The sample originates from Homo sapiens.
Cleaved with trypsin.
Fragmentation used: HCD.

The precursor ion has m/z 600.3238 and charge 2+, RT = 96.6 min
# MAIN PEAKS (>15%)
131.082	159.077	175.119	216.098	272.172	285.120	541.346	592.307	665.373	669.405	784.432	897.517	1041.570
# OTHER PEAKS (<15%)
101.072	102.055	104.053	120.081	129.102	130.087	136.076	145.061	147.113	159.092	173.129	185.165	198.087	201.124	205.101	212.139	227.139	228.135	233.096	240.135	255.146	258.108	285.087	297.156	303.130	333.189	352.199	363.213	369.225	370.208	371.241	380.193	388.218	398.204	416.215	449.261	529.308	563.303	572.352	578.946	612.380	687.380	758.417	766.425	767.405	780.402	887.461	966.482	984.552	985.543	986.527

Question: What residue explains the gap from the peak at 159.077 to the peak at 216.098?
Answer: Spacing 57.021 -> glycine (G), residue mass 57.021.

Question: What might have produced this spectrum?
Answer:
  SAGSLN(+0.98)GAGLVPR 99%

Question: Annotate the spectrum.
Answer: a2 = 131.082, int(GS) = 145.061, b2 = 159.077, int(SL-CO) = 173.129, y1 = 175.119, b3-H2O = 198.087, int(SL) = 201.124, b3 = 216.098, y2-NH3 = 255.146, y2 = 272.172, b4-H2O = 285.120, b4 = 303.130, y3 = 371.241, a5 = 388.218, b5-H2O = 398.204, b5 = 416.215, y9++ = 449.261, y5 = 541.346, y6 = 612.380, y7 = 669.405, y8-NH3 = 767.405, y8 = 784.432, y9 = 897.517, y10 = 984.552, y11 = 1041.570
Apparently also in the isolation window: MTWDPAQPPR, charge 2, m/z 599.79; its peaks: b2 = 233.096, y3 = 369.225, y6 = 665.373, y7 = 780.402, y8 = 966.482